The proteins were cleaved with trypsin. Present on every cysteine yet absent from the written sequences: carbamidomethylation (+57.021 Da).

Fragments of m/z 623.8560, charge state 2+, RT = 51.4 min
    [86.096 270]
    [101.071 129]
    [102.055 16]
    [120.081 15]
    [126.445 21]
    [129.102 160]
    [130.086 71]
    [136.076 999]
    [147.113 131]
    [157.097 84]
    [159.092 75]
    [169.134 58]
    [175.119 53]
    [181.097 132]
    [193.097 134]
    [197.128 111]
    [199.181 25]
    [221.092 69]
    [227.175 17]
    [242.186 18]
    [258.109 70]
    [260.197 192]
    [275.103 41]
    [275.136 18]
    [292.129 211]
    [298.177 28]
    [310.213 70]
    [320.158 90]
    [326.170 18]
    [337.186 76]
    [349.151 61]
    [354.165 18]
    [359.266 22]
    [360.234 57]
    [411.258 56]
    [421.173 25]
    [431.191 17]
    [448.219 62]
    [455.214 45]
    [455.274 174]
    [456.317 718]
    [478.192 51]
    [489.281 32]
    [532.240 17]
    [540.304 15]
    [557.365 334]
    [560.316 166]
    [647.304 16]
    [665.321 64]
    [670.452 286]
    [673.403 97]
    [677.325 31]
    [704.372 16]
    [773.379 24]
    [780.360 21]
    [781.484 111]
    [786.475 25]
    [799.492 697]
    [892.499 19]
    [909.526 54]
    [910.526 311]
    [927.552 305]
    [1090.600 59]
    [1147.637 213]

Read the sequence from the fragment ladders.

Precursor record: m/z 623.8560 | charge 2+ | neutral mass 1245.697 Da.

y ladder, read from the C-terminal end, beginning with water plus a proton (19.018):
y1 147.113: +128.095 = K
y2 260.197: +113.084 = L/I
y3 359.266: +99.069 = V
y4 456.317: +97.051 = P
y5 557.365: +101.048 = T
y6 670.452: +113.087 = L/I
y7 799.492: +129.040 = E
y8 927.552: +128.060 = Q
y10 1147.637: +220.085 = maybe G + Y; order not shown
End of the y ladder to MH+: 99.07 = V

The b ions, taken from the N-terminus, build up from a proton (1.007):
b(n) 157.097: +156.090 = maybe R, or G + V; order not shown
b(n) 320.158: +163.061 = Y
b(n) 448.219: +128.061 = Q

Across the two ladders, b 157.097 to the complement of y 1147.637: 57.02 = G

The peptide VGYQELTPVLK is the match, with a theoretical mass of 1245.697 Da. The mass differences alone cannot distinguish L from I.

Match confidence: 0.99
Matched peaks:
- imm(L/I), 86.096
- imm(Q), 101.071
- imm(E), 102.055
- a2, 129.102
- y1-NH3, 130.086
- imm(Y), 136.076
- y1, 147.113
- b2, 157.097
- int. PV-CO, 169.134
- int. GY-CO, 193.097
- int. PV, 197.128
- int. GY, 221.092
- y2-H2O, 242.186
- int. QE, 258.109
- y2, 260.197
- int. YQ, 292.129
- int. TPV, 298.177
- int. PVL, 310.213
- b3, 320.158
- int. GYQ, 349.151
- y3, 359.266
- int. LTPV, 411.258
- int. YQE, 421.173
- b4-NH3, 431.191
- b4, 448.219
- y8-H2O²⁺, 455.274
- y4, 456.317
- int. GYQE, 478.192
- y5, 557.365
- y6, 670.452
- b7-H2O, 773.379
- y7-H2O, 781.484
- y7, 799.492
- y8-NH3, 910.526
- y8, 927.552
- y10, 1147.637